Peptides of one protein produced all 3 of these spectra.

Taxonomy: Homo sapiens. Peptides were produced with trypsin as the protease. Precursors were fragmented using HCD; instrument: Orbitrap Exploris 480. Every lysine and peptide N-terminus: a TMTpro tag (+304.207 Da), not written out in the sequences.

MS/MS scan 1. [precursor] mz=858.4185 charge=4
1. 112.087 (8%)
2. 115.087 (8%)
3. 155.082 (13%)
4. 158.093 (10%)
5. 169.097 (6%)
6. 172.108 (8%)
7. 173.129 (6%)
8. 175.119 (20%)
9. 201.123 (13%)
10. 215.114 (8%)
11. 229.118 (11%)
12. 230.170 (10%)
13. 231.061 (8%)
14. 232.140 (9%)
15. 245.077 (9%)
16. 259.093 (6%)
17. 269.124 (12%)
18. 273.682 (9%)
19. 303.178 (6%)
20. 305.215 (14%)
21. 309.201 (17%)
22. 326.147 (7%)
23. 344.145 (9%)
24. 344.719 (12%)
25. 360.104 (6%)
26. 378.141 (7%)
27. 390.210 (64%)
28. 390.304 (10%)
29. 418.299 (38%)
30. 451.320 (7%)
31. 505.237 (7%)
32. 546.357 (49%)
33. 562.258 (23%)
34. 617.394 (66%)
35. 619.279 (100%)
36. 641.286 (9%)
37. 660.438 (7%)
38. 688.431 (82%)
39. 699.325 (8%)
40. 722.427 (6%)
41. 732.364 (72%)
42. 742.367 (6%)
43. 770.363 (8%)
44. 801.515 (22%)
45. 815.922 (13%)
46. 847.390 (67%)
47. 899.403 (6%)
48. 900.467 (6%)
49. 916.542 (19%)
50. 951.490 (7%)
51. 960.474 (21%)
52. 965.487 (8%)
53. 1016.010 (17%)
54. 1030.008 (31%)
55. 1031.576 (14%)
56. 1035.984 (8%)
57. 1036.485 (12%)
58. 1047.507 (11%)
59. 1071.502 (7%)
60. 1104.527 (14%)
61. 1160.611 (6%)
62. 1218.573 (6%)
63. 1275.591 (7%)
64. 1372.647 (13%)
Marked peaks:
112.087	imm. R-NH3
155.082	internal PG
158.093	y1-NH3
169.097	internal PA
173.129	internal SL-CO
175.119	y1
201.123	internal SL
215.114	y2-NH3
229.118	internal LD
231.061	internal DD
232.140	y2
245.077	internal DE
259.093	internal EE
269.124	internal PGN
303.178	y3
305.215	whole tag
326.147	internal PGNG
344.145	internal LDD
360.104	internal DDE
390.210	y4
390.304	a1
418.299	b1
505.237	y5
546.357	b2
562.258	y6
617.394	b3
619.279	y7
660.438	a4
688.431	b4
732.364	y8
801.515	b5
815.922	b13++
847.390	y9
916.542	b6
960.474	y10
965.487	b16++
1030.008	b17++
1031.576	b7
1035.984	y22++
1036.485	y22++ iso1
1047.507	y11
1071.502	y23++
1104.527	y12
1160.611	b8
1218.573	y13
1275.591	y14
1372.647	y15
Possible peptides:
* LQAALDDEEAGGRPAMEPGNGSLDLGGDSAGR - 0.99

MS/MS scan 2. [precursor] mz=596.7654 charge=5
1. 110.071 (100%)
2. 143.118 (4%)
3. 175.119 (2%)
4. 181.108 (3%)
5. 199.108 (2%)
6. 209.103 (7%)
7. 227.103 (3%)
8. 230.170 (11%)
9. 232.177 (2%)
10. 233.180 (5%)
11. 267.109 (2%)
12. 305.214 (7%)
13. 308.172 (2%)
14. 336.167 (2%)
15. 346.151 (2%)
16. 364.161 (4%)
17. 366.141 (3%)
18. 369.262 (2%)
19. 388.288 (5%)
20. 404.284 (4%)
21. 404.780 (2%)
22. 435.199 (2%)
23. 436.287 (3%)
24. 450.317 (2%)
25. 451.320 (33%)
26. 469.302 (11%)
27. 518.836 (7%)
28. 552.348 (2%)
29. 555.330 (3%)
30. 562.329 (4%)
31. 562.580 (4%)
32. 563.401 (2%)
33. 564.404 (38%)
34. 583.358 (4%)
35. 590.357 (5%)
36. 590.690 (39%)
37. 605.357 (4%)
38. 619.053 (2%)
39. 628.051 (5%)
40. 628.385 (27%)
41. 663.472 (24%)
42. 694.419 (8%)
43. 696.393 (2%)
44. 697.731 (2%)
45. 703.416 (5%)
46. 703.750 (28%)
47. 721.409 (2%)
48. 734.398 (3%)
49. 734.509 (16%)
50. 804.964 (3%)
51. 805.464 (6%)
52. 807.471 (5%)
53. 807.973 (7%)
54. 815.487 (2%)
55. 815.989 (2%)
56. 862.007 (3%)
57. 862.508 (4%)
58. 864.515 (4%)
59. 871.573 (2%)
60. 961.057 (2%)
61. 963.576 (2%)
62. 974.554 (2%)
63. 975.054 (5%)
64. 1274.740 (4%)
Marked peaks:
110.071	imm. H
181.108	internal HA-CO
199.108	internal PE-CO
209.103	internal HA
227.103	internal PE
267.109	internal EH
305.214	whole tag
308.172	internal HAV
346.151	internal PEH-H2O
364.161	internal PEH
369.262	b1++
404.780	b2++
435.199	internal PEHA
436.287	y5++
451.320	y1
469.302	b3++
518.836	b4++
552.348	b7+++
564.404	y2
583.358	b5++
590.690	b8+++
605.357	internal GKD
628.385	b9+++
663.472	y3
703.750	b11+++
734.398	internal EGKD
734.509	y4
871.573	y5
963.576	y12-H2O++
Possible peptides:
* KAEVEGKDLPEHAVLK - 0.99

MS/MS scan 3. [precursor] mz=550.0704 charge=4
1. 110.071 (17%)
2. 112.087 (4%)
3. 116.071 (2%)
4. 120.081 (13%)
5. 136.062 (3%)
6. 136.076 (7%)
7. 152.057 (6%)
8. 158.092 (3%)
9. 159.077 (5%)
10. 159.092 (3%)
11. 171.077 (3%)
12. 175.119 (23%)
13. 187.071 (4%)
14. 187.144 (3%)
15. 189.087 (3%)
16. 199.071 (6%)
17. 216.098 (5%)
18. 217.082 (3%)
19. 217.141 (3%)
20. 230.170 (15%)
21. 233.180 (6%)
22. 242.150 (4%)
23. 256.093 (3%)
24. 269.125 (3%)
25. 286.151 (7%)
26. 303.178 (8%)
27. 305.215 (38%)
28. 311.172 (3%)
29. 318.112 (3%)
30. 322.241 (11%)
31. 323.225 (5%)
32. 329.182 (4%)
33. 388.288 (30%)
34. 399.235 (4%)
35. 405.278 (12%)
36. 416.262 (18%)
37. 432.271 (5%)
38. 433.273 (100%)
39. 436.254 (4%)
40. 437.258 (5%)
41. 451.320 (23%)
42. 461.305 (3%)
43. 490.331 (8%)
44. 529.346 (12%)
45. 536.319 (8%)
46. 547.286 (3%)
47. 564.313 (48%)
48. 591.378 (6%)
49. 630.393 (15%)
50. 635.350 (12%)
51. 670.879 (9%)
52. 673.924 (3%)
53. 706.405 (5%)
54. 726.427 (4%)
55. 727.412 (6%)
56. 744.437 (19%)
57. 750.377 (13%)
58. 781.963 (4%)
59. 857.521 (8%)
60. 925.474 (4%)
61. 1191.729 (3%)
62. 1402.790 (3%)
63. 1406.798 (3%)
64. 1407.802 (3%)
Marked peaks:
112.087	imm. R-NH3
158.092	y1-NH3
159.077	internal TG
175.119	y1
187.071	internal AD
189.087	internal DT-CO
199.071	internal DT-H2O
216.098	internal NT
217.082	internal DT
242.150	internal LQ
286.151	y2-NH3
303.178	y2
305.215	whole tag
311.172	internal LNT-H2O
318.112	internal MAD
329.182	internal LNT
399.235	y3-NH3
405.278	a1
416.262	y3
433.273	b1
490.331	internal GK
529.346	y4
536.319	a2
547.286	b2-NH3
564.313	b2
591.378	internal TGK
630.393	y5
635.350	b3
670.879	b7++
673.924	y9++
706.405	internal DTGK
726.427	y6-H2O
744.437	y6
750.377	b4
781.963	y11++
857.521	y7
Possible peptides:
* QMADTGKLNTLLQR - 0.99

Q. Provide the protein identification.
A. Heterogeneous nuclear ribonucleoprotein U (HNRNPU, Q00839).

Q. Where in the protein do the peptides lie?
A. LQAALDDEEAGGRPAMEPGNGSLDLGGDSAGR (38-69), QMADTGKLNTLLQR (545-558), KAEVEGKDLPEHAVLK (620-635).

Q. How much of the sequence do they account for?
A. Coverage: 62 of 825 residues, 8%.